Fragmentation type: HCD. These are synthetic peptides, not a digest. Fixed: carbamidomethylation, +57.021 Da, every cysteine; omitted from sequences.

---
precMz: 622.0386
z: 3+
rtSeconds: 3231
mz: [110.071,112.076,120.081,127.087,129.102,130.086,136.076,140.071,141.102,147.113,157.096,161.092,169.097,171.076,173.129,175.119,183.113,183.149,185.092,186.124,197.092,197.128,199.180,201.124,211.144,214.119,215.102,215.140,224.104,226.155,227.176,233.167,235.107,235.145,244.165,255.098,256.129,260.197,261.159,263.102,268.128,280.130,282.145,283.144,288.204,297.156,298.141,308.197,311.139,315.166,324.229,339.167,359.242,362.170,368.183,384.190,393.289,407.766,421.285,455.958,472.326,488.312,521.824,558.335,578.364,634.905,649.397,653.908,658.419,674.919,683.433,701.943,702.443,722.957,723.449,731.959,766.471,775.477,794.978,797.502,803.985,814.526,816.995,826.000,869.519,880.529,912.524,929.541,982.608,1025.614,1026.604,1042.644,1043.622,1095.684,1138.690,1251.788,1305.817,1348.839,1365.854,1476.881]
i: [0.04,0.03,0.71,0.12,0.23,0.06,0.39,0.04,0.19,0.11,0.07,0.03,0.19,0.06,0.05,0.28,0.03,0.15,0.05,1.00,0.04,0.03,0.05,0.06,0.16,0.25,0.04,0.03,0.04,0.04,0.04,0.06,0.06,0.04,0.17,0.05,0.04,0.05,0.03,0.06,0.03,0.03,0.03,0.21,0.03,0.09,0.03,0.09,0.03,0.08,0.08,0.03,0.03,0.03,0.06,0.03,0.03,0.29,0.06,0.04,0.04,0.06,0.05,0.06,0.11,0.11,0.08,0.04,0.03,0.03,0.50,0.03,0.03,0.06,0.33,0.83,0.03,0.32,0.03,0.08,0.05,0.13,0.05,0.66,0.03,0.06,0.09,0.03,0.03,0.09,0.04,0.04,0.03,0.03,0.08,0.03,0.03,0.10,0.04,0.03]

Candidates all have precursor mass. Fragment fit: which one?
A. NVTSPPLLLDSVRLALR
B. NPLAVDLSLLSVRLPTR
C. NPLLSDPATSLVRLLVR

NVTSPPLLLDSVRLALR, option A. Counting the matched b and y ions gives 17 for A, 2 for B and 1 for C.

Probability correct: 0.99
Peaks accounted for:
- 157.096: int SP-CO
- 173.129: int VT-CO
- 175.119: y1
- 183.113: int VT-H2O
- 183.149: int PL-CO
- 185.092: int SP
- 186.124: a2
- 197.092: b2-NH3
- 199.180: int LL-CO
- 201.124: int VT
- 211.144: int PL
- 214.119: b2
- 227.176: int LL
- 282.145: int SPP
- 288.204: y2
- 297.156: b3-H2O
- 298.141: b3-NH3
- 308.197: int PPL
- 315.166: b3
- 324.229: int PLL
- 359.242: y3
- 384.190: b4-H2O
- 407.766: y7++
- 472.326: y4
- 521.824: y9++
- 578.364: y10++
- 634.905: y11++
- 674.919: y12-NH3++
- 683.433: y12++
- 722.957: y13-H2O++
- 723.449: y13-NH3++
- 731.959: y13++
- 766.471: y14-H2O++
- 775.477: y14++
- 797.502: y7-NH3
- 814.526: y7
- 816.995: y15-H2O++
- 826.000: y15++
- 912.524: y8-NH3
- 1025.614: y9-NH3
- 1042.644: y9
- 1138.690: y10-NH3
- 1251.788: y11-NH3
- 1348.839: y12-NH3
- 1365.854: y12